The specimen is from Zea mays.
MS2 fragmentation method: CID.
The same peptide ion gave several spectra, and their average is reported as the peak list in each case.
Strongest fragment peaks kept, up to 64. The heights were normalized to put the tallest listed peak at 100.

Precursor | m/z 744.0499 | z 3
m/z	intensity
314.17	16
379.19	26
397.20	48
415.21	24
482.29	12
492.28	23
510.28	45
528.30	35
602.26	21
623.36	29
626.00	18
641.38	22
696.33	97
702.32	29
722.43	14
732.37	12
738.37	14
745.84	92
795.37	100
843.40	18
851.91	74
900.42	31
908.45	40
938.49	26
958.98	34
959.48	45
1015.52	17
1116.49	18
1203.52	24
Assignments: y6 (696.33); y7 (843.40); y8 (900.42); y10 (1116.49); y11 (1203.52); y11 2+ (602.26); y13 2+ (702.32); y14 2+ (745.84); y15 2+ (795.37); y16 2+ (851.91); y17 2+ (908.45); y18 2+ (958.98); y19 2+ (1015.52); b3 (314.17); b4 (415.21); b5 (528.30); b6 (641.38); b4-H2O (397.20); b5-H2O (510.28); b6-H2O (623.36); b7-H2O (722.43); parent-NH3 3+ (738.37); y18 2+ M+1 (959.48)
Potential peptides:
- EALTLLVSSLSSEGFPSHAER 0.99
PTMs: none | Calculated monoisotopic mass: 2229.1277 Da | Matched intensity: 88% | Cleavages seen: 12 of 20 | Residues the ladder does not order: E1-A2, S9-L10, S12-E13, P16-R21